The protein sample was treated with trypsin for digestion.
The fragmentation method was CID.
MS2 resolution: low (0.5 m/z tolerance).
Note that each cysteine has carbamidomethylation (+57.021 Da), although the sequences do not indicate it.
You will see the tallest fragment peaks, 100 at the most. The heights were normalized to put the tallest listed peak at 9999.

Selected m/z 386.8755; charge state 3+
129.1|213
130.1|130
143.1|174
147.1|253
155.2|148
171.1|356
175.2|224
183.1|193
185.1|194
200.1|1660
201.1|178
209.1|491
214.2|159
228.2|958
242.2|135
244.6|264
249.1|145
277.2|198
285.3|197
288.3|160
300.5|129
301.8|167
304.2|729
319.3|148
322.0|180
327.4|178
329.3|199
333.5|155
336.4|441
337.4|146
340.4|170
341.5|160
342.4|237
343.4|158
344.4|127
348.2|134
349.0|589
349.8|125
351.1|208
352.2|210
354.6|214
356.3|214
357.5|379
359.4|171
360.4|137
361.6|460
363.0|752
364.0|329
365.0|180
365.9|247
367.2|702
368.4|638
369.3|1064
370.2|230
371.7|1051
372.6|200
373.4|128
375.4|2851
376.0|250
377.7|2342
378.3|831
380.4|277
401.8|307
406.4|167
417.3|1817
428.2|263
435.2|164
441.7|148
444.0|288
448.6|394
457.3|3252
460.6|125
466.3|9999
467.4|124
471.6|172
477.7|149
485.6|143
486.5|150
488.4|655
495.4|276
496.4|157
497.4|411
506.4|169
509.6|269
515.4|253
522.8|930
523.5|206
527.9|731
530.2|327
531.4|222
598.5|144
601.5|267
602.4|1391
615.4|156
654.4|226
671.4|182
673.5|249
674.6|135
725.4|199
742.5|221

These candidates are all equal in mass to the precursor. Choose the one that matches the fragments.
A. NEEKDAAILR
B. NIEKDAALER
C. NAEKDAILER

B.

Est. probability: 0.99
Peak labels:
y1 175.2
a2 200.1
b2 228.2
y2 304.2
b6 2+ 336.4
b7 2+ 371.7
y7 2+ 401.8
y3 417.3
a4 or y8-H2O 2+ 457.3
y8 2+ 466.3
y4 488.4
y9 2+ 522.8
b7 742.5